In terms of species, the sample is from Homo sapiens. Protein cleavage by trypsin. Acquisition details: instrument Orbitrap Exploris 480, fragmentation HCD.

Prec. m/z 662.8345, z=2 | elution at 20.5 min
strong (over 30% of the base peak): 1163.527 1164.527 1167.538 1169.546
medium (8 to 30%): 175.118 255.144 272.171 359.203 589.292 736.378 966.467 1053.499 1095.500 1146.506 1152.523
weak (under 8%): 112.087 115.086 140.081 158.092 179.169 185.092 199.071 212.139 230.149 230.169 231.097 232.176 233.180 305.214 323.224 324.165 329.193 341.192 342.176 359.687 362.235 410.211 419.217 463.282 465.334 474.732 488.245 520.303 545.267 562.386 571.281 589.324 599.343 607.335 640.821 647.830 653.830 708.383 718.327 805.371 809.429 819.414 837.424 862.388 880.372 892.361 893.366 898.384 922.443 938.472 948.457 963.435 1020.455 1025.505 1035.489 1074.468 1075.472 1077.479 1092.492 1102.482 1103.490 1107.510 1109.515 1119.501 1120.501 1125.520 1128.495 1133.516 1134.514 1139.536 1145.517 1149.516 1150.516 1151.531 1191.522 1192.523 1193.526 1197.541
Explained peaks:
Imm-R-NH3: 112.087
y1-NH3: 158.092
y1: 175.118
y2-NH3: 255.144
y2: 272.171
intact tag: 305.214
y3-H2O: 341.192
y3-NH3: 342.176
y3: 359.203
b1: 362.235
b2: 463.282
y4: 488.245
b3: 520.303
y5-H2O: 571.281
y5: 589.292
b4-H2O: 589.324
b4: 607.335
p-H2O++: 653.830
a5: 708.383
b5: 736.378
y7: 805.371
a6: 809.429
b6-H2O: 819.414
b6: 837.424
y8: 862.388
a7: 938.472
b7-H2O: 948.457
y9: 963.435
b7: 966.467
a8: 1025.505
b8-H2O: 1035.489
b8: 1053.499
Leading candidate: [TMTpro]-GTGSETESPR [secure, 99%]
Formula: C47[13C]7H90N14[15N]2O22 | Error: -3.5 ppm | Explained intensity: 31% | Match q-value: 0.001 | Source protein: Fibrinogen alpha chain (FGA, P02671) | Organism: Homo sapiens | Neutral mass: 1323.654 Da | Peptide ends: one end was not made by the enzyme